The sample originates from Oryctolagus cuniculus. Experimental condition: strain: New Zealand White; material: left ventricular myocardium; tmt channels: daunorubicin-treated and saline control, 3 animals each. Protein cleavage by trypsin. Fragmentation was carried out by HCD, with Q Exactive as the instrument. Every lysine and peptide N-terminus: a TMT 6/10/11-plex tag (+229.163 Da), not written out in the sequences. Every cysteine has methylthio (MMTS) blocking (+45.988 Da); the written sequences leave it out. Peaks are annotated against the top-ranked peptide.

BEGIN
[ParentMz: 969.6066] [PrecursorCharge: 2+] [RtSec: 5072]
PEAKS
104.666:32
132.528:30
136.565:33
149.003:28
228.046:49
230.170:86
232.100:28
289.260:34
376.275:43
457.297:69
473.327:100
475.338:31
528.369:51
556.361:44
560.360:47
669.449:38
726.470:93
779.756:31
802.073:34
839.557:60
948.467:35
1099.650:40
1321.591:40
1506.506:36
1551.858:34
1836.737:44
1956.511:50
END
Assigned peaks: 230.170 is tag ion, 376.275 is y1, 457.297 is b2, 473.327 is y2, 528.369 is a3, 556.361 is b3, 560.360 is y3, 669.449 is b4, 726.470 is b5, 839.557 is b6, 1099.650 is y8
Likeliest peptide: LNVIGIPSEIISPK
Est. probability: 99%
Mods: only the fixed ones
Molecular formula: C84[13C]8H158N18[15N]2O24
Intensity explained: 54%
Bond coverage: 8 of 13
Source protein: Pyruvate dehydrogenase phosphatase regulatory subunit, mitochondrial (PDPR, G1SP02)
Neutral mass: 1937.199 Da
Stretches of unproven order: L1-N2, P7-I11